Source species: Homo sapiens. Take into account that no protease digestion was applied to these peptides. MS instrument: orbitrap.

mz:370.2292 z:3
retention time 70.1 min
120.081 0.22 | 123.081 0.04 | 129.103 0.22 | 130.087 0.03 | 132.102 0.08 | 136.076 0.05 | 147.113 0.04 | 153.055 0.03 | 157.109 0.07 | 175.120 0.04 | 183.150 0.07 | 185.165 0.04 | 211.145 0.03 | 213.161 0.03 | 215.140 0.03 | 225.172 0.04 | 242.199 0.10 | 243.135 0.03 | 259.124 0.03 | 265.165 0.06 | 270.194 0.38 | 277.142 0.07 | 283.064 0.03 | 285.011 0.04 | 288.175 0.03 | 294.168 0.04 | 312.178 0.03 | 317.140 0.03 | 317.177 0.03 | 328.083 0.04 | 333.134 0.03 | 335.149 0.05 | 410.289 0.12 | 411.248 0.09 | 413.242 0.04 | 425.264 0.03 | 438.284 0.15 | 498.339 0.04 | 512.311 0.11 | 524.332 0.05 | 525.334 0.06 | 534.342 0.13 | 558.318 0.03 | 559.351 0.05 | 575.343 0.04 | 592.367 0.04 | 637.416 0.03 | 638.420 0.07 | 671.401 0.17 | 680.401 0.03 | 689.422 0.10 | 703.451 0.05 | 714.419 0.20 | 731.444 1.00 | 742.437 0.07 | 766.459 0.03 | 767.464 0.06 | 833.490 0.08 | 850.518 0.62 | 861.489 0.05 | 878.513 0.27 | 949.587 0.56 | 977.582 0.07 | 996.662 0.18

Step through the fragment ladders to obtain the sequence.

The precursor is at m/z 370.2292, its charge is 3+, and its neutral mass is 1107.666 Da.

y series from the C-terminal end, starting value H2O + H+ (19.018):
y1 132.102: +113.084 = L/I
y ion 534.342: +402.240 = an unassigned stretch
y ion 671.401: +137.059 = H
y ion 742.437: +71.036 = A
The gap from the last y ion to the whole peptide (MH+) is 366.24, which corresponds to an unassigned stretch

From the N-terminus, the b series, with one proton (1.007) as its origin:
b2 270.194: +269.187 = possibly L/I + R
b4 438.284: +168.090 = possibly A + P
b5 575.343: +137.059 = H
b6 731.444: +156.101 = R
b7 878.513: +147.069 = F
b8 977.582: +99.069 = V
How far from the last b ion to MH+ minus water? 113.08 = L/I

Across the two ladders, b 270.194 to the complement of y 742.437: 97.05 = P

Reading, N- to C-terminus: (269.187 Da)PAHRFVL (unresolved stretches are given as masses). L = Leu or Ile.

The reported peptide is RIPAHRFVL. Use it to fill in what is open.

269.187 = RI (calculated 269.185)
Whole peptide: calculated 1107.667 Da, measured 1107.666.

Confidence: 99%
Assignments: imm(F) at 120.081, y(1)+ at 132.102, b(3)-H2O++ at 175.120, internal IP-CO at 183.150, internal IP at 211.145, y(2)-H2O+ at 213.161, a(2)+ at 242.199, b(2)+ at 270.194, b(5)++ at 288.175, internal HR at 294.168, a(4)+ at 410.289, b(4)+ at 438.284, y(4)+ at 534.342, b(5)-NH3+ at 558.318, b(5)+ at 575.343, y(5)+ at 671.401, a(6)+ at 703.451, b(6)-NH3+ at 714.419, b(6)+ at 731.444, y(6)+ at 742.437, a(7)+ at 850.518, b(7)-NH3+ at 861.489, b(7)+ at 878.513, a(8)+ at 949.587, b(8)+ at 977.582
Likely co-fragmented peptide: KVLEILHRV (3+, m/z 369.57): y(3)+ at 411.248, y(4)+ at 524.332, y(5)+ at 637.416, y(6)+ at 766.459